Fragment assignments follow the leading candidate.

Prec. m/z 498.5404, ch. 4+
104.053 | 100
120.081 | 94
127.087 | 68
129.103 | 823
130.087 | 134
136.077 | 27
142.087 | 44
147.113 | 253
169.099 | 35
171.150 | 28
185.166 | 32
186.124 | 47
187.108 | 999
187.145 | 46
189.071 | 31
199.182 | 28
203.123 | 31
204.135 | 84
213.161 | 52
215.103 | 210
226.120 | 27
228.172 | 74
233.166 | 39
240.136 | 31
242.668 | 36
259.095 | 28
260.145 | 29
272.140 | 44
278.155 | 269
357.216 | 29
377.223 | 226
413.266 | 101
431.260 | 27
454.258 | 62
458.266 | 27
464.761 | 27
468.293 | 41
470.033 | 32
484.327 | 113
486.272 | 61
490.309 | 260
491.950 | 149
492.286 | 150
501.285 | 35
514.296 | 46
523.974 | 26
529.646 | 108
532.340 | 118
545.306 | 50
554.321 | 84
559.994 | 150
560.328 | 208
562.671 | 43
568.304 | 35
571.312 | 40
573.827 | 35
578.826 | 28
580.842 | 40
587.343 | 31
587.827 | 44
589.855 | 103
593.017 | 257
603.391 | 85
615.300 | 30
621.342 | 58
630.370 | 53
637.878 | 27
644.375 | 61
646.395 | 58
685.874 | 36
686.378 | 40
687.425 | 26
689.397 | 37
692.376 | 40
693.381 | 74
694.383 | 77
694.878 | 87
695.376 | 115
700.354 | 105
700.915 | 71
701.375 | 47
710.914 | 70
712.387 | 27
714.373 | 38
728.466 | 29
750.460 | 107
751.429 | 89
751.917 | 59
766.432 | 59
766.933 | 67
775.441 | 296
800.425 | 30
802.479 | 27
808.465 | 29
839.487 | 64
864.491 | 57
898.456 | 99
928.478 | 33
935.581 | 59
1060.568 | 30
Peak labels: a2 (187.11); y1-H2O (129.10); y13++ (775.44); y2 (278.16); y4 (490.31); y15+++ (593.02); y1 (147.11); y3 (377.22); b2 (215.10); y14+++ isotope (560.33); y14+++ (559.99); y1-NH3 (130.09); y9++ (532.34); b12++ isotope (695.38); y6 (750.46); b6 (700.35); y10++ (589.86); Imm-M (104.05); Imm-F (120.08); b12++ (694.88); y5 (603.39); internal VK (228.17); y12++ (710.91); y13-NH3++ (766.93); y14++ (839.49); y8 (935.58); y13-H2O++ (766.43); b11++ (621.34); y11++ (646.40); internal IV (213.16); internal KG (186.12); y8++ (468.29); y10-H2O++ (580.84); b5 (571.31); b12-H2O++ isotope (686.38); b12-H2O++ (685.87); b13+++ (501.29); internal IV-CO (185.17); y2-H2O (260.15); internal VKE (357.22); internal EE (259.10); y11-NH3++ (637.88)
Potential peptides:
  DVVKEEIDKGKFIIVMK, secure
Mods: none | Monoisotopic mass: 1990.1173 Da | Precursor mass error: +7.6 ppm | Intensity explained: 67% | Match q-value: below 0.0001 | Neutral mass: 1990.132 Da | Order not shown by the fragments: D1-V2, G10-K11

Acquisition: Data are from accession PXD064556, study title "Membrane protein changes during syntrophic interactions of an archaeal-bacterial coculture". The study covers Nitratidesulfovibrio vulgaris str. Hildenborough and Methanococcus maripaludis S2. Recorded for this sample: material: whole cells; medium: CCMA medium, anaerobic, 37 °C; time: stationary phase. Enzyme used for proteolysis: trypsin. Spectra were recorded on Orbitrap Exploris 480 using HCD fragmentation.